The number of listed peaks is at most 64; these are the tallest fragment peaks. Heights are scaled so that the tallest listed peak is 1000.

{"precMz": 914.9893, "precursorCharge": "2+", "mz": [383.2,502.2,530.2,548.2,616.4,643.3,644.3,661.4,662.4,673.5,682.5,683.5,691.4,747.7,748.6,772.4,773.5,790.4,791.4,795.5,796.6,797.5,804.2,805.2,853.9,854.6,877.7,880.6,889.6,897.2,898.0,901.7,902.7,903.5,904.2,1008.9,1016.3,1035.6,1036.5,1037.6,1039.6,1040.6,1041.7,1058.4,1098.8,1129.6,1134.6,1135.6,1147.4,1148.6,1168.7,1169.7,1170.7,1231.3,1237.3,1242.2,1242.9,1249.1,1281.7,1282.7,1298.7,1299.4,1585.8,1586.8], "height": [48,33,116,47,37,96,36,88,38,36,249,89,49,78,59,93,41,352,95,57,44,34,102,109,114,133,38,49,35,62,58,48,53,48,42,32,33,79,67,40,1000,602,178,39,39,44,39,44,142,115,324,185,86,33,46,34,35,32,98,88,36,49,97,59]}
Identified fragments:
682.5 → y6
795.5 → y7
1039.6 → y9
1168.7 → y10
1281.7 → y11
548.2 → b5
661.4 → b6
790.4 → b7
1147.4 → b10
1585.8 → b14
383.2 → b4-H2O
530.2 → b5-H2O
643.3 → b6-H2O
1129.6 → b10-H2O
772.4 → b7-H2O or y13²⁺
662.4 → b6 M+1
683.5 → y6 M+1
791.4 → b7 M+1
1040.6 → y9 M+1
1148.6 → b10 M+1
1169.7 → y10 M+1
1282.7 → y11 M+1
1586.8 → b14 M+1
Peptide matches:
1) EGVDFLEPFLPIEVPK (confidence 90%)
Modifications: none; Calculated monoisotopic mass: 1827.9659 Da; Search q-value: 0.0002; Measured neutral mass: 1827.964 Da

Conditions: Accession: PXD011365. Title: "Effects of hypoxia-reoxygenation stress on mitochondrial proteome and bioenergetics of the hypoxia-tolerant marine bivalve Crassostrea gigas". The specimen is from Magallana gigas. The sample: material: gill mitochondria; extract: phosphoprotein-enriched mitochondrial proteins. Digestion was done with trypsin. Fragment tolerance: 0.5 m/z.